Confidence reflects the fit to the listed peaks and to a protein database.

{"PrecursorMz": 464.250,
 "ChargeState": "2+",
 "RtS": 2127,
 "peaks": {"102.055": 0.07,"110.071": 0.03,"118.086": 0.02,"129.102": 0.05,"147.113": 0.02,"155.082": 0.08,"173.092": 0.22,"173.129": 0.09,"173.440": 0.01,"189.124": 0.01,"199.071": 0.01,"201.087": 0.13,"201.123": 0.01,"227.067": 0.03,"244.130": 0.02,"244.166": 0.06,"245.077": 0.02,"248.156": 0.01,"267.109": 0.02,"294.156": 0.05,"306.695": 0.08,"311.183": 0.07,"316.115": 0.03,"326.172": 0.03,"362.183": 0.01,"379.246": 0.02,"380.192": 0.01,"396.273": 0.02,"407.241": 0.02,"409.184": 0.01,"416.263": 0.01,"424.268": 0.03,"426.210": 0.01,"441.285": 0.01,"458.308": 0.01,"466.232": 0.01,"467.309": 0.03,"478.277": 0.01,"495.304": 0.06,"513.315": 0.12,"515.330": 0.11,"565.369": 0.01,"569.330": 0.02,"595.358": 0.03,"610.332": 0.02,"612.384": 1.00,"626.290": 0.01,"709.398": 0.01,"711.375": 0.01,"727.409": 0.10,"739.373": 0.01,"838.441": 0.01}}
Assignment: AEDPGRLAV
Confidence: 99%
Chemical formula: C39H66N12O14
Calculated monoisotopic mass: 926.4821 Da
Explained intensity: 75%
Cleavages seen: 7 of 8
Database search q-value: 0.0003
From protein: Hyaluronan synthase 1 (HAS1, Q92839)
Neutral mass: 926.485 Da
Stretches of unproven order: A1-E2
Matched peaks:
m/z 102.055: imm E
m/z 118.086: y1
m/z 155.082: internal PG
m/z 173.092: a2
m/z 189.124: y2
m/z 201.087: b2
m/z 227.067: internal ED-H2O
m/z 245.077: internal ED
m/z 306.695: y6++
m/z 311.183: internal PGR
m/z 316.115: b3
m/z 424.268: internal PGRL
m/z 426.210: internal DPGR
m/z 441.285: y4-NH3
m/z 458.308: y4
m/z 495.304: internal PGRLA
m/z 515.330: y5
m/z 595.358: y6-NH3
m/z 612.384: y6
m/z 626.290: b6
m/z 709.398: y7-H2O
m/z 711.375: a7
m/z 727.409: y7
m/z 739.373: b7
m/z 838.441: y8-H2O

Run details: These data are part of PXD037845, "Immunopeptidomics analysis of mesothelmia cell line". Sample source (organism): Homo sapiens. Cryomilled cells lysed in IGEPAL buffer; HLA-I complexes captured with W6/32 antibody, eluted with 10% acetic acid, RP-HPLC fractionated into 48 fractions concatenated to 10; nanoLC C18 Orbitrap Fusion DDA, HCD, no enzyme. These are peptides measured without any protease digest. Run on Orbitrap Fusion.